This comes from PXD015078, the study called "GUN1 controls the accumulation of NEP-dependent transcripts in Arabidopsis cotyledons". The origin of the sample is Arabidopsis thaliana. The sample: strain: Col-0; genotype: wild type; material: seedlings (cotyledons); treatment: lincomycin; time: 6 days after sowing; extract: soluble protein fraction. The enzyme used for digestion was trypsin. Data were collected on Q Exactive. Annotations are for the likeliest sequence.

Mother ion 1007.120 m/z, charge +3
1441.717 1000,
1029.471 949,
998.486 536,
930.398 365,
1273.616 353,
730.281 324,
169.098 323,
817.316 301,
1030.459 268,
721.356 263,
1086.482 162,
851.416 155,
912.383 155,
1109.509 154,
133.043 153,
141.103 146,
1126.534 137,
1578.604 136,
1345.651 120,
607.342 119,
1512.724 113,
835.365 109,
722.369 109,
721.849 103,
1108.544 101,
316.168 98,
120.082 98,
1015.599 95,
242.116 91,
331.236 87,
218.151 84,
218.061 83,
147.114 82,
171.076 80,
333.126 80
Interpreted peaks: 120.08: immonium F, 133.04: immonium C(cam), 141.10: internal-AP-CO, 147.11: y1, 169.10: internal-AP, 218.06: internal-GC[Carbamidomethyl], 218.15: y2, 316.17: internal-PAF, 331.24: y3, 333.13: internal-TC[Carbamidomethyl]A, 607.34: y5, 721.36: y12++, 722.37: y6, 730.28: b6, 817.32: b7, 851.42: y7, 912.38: b8-H2O, 930.40: b8, 998.49: y8, 1029.47: b9, 1086.48: b10, 1108.54: y9-H2O, 1109.51: y9-NH3, 1126.53: y9, 1273.62: y10, 1441.72: y12, 1512.72: y13, 1578.60: b14
Peptide call: DSENHFSLVGC[Carbamidomethyl]TC[Carbamidomethyl]APAFQFEDFELAK
Certainty: 99%
Molecular formula: C133H191N33O44S2 | Calculated monoisotopic mass: 3018.3164 Da | Bonds covered: 16 of 25 | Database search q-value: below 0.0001 | Measured neutral mass: 3018.338 Da